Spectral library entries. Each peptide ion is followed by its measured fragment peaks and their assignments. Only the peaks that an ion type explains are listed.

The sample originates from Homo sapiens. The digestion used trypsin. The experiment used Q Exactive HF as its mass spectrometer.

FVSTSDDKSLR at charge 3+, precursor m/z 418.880
120.081	100	imm(F)
161.092	10	internal ST-CO
175.119	31	y1
189.087	7	internal ST
219.149	37	a2
309.684	5	y5++
367.194	7	y6++
375.235	8	y3
410.714	18	y7++
495.743	5	y9-H2O++
503.330	7	y4
504.751	8	y9++
618.353	10	y5
733.384	7	y6
820.410	21	y7
Est. probability: 90%